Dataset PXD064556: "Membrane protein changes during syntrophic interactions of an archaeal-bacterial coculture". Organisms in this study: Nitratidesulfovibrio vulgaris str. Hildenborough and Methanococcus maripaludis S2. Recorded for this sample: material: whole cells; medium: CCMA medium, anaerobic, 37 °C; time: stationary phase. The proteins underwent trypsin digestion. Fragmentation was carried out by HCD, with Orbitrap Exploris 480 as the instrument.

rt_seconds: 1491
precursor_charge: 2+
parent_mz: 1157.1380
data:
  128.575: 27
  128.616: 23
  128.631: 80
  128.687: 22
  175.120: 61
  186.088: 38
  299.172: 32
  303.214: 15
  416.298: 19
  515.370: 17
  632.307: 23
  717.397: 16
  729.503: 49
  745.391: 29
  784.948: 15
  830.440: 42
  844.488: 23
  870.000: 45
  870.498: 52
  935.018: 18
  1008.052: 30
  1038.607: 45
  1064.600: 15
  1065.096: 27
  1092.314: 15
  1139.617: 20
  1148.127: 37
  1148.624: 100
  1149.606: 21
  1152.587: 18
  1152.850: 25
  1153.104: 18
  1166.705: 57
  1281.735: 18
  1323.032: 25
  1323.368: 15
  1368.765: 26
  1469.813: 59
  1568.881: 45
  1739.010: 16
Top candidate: GQIFEGIVTSDKGHDTIVIKR
Probability: 99%
Could also be: none in contention
Formula: C102H169N29O32
Monoisotopic mass: 2312.2488 Da
Precursor error: +5.4 ppm
Intensity explained: 68%
Backbone bonds with an ion: 15 of 20
Protein: Small ribosomal subunit protein uS17 (rps17, Q6LXE4)
Order taken from the database: G1-Q2, F4-E5, G13-D15, T16-I17
Marked peaks: [(175.120, "y1"), (303.214, "y2"), (416.298, "y3"), (515.370, "y4"), (729.503, "y6"), (1038.607, "y9"), (1166.705, "y10"), (1281.735, "y11"), (1368.765, "y12"), (1469.813, "y13"), (1568.881, "y14"), (784.948, "y14++"), (870.000, "y16++"), (1008.052, "y18++"), (1064.600, "y19++"), (186.088, "b2"), (299.172, "b3"), (632.307, "b6"), (745.391, "b7"), (717.397, "a7"), (1148.127, "precursor-H2O++"), (1148.624, "precursor-NH3++"), (870.498, "y16++ 13C"), (1065.096, "y19++ 13C")]